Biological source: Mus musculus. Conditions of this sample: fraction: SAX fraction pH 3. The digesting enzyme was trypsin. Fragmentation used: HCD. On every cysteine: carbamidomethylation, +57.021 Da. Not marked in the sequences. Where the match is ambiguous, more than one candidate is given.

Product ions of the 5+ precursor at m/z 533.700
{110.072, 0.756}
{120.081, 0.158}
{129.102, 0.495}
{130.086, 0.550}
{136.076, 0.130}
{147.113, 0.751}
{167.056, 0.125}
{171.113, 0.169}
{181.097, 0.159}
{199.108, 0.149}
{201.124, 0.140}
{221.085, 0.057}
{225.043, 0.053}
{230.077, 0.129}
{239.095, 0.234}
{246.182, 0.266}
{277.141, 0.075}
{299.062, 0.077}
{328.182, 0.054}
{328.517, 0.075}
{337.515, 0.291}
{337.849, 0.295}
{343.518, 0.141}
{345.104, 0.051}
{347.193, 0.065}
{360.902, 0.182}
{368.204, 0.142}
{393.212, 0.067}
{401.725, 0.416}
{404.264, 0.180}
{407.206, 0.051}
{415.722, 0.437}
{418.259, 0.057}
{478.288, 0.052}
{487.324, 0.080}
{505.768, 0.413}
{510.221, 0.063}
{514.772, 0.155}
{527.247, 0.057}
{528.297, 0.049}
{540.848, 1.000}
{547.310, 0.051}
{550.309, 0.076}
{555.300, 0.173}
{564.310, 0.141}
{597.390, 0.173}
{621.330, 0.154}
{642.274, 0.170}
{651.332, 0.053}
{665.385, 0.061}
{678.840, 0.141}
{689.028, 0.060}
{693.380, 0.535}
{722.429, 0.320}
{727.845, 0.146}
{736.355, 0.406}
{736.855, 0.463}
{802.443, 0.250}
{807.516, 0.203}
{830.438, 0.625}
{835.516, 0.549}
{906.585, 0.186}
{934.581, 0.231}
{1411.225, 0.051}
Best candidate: HRALSQHPTVNDDLPNRIIAGLVK
Conf.: almost certain, 99%
Calculated mass: 2663.4620 Da
Bonds covered: 14 of 23
Protein's organism: Mus musculus
Precursor neutral mass: 2663.464 Da
Fragment assignments:
110.072 → immonium H
129.102 → y1-H2O
130.086 → y1-NH3
147.113 → y1
171.113 → GL internal
181.097 → PT-H2O internal
199.108 → PT internal
201.124 → LS internal
230.077 → ND internal
246.182 → y2
277.141 → b2-NH3
343.518 → b9+++
345.104 → NDD internal
347.193 → b6++
360.902 → y10+++
368.204 → PNR internal
407.206 → b7-NH3++
415.722 → b7++
478.288 → b4
487.324 → y5
505.768 → b9-H2O++
514.772 → b9++
527.247 → PTVND internal
540.848 → y10++
547.310 → b5-H2O
555.300 → b10-H2O++
564.310 → b10++
597.390 → y11++
621.330 → b11++
642.274 → PTVNDD internal
651.332 → b17+++
665.385 → a6
678.840 → b12++
689.028 → b18+++
693.380 → b6
727.845 → b13-NH3++
736.355 → b13++
736.855 → b13++ 13C
802.443 → a7
830.438 → b7